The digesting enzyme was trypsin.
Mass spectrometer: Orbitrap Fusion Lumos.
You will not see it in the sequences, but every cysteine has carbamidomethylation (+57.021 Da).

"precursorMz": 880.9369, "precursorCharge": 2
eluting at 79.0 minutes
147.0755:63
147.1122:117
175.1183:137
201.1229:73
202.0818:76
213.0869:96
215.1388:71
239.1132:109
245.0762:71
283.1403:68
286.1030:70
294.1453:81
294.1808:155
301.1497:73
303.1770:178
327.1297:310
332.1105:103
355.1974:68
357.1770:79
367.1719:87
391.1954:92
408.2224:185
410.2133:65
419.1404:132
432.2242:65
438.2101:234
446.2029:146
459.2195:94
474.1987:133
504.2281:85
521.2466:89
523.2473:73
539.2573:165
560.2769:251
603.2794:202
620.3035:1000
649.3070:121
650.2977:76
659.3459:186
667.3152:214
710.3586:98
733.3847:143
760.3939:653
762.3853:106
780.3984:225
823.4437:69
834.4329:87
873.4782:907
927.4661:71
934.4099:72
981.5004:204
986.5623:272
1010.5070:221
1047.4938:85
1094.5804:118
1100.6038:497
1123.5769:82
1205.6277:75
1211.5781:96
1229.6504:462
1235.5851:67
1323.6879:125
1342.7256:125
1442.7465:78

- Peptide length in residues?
  15 residues in total.

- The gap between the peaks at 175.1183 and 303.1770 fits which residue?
  Gap: 128.0587 | Match: glutamine (Q) | Residue mass: 128.0586

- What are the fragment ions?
  y1 +R (175.1183), y2 +Q (303.1770), y3 +E (432.2242), y4 +Q (560.2769), y5 +V (659.3459), y6 +T (760.3939), y7 +I (873.4782), y8 +I (986.5623), y9 +N (1100.6038), y10 +E (1229.6504), y11 +L (1342.7256), b4 (419.1404), b3-18 (286.1030), a2 (147.0755), int. SED (332.1105), int. LEN (357.1770)

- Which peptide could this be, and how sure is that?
  SSEDLENIITVQEQR (almost certain)

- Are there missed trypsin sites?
  No.

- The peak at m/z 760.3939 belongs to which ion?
  m/z 760.3939, ion y6, the last 6 residues (TVQEQR), charge 1+.

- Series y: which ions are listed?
  y1, y2, y3, y4, y5, y6, y7, y8, y9, y10 and y11.

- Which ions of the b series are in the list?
  b4.